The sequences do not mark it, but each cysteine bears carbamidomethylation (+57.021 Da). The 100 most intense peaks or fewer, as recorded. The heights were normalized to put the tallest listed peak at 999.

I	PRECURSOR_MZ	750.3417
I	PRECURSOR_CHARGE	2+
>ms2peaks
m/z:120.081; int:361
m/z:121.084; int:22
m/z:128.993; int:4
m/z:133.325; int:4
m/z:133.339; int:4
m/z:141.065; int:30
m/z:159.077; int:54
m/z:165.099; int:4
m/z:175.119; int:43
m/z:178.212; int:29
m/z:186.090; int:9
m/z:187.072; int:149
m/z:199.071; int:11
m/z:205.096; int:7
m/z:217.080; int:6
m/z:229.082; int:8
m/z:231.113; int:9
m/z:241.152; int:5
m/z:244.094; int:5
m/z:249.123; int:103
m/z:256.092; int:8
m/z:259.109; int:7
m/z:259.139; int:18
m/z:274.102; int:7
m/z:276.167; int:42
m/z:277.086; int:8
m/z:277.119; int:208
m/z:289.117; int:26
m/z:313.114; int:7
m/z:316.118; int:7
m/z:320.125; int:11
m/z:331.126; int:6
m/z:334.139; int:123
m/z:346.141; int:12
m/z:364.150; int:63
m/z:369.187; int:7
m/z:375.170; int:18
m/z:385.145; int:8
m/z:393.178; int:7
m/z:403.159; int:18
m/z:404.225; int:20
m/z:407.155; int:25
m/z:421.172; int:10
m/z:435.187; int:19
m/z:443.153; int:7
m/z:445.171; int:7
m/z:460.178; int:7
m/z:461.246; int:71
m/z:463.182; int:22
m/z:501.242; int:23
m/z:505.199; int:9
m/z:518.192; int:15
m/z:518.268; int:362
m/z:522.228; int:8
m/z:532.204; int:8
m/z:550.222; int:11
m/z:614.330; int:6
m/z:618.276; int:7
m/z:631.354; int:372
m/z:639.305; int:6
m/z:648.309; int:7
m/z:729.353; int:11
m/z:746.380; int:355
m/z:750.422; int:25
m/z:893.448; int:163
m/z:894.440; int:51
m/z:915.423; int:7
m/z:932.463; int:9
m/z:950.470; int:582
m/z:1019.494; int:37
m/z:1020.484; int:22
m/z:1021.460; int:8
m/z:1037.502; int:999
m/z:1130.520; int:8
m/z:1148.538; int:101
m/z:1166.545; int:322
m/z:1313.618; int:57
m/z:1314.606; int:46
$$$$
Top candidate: GEFESGFDLGGQTR
Probability correct: 99%
Other candidates: n/a
Formula: C64H94N18O24
Error: +0.0 ppm
Matched intensity: 92%
Backbone bonds with an ion: 12 of 13
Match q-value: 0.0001
Neutral mass: 1498.669 Da
Marked peaks:
  175.12 y1
  276.17 y2
  404.23 y3
  461.25 y4
  518.27 y5
  631.35 y6
  746.38 y7
  893.45 y8
  950.47 y9
  1037.50 y10
  1166.55 y11
  1313.62 y12
  187.07 b2
  334.14 b3
  463.18 b4
  259.14 y2-NH3
  501.24 y5-NH3
  614.33 y6-NH3
  729.35 y7-NH3
  932.46 y9-H2O
  1019.49 y10-H2O
  1020.48 y10-NH3
  1148.54 y11-H2O
  648.31 y12-H2O^2
  445.17 b4-H2O
  532.20 b5-H2O
  159.08 a2
  435.19 a4
  199.07 int ES-H2O
  205.10 int GF
  217.08 int ES
  249.12 int EF-CO
  256.09 int ESG-H2O
  259.11 int EF-H2O
  274.10 int ESG
  277.12 int EF
  320.13 int GFD
  346.14 int FES-H2O
  364.15 int FES
  407.16 int SGFD
  421.17 int FESG
  120.08 imm(F)
  121.08 imm(F) 13C

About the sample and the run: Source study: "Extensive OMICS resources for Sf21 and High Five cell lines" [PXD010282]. The study covers Spodoptera frugiperda and Trichoplusia ni. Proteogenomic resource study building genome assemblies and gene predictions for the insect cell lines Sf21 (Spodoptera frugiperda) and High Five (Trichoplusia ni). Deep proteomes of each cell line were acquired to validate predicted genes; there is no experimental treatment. Recorded for this sample: strain: High Five; material: cells; extract: tryptic peptides, high pH reversed-phase prefractionated; method: MaxQuant Andromeda peak list, HCD FTMS. Digested with trypsin. These are deconvoluted peaks, so an ion of higher charge, the precursor included, can appear at its 1+ m/z.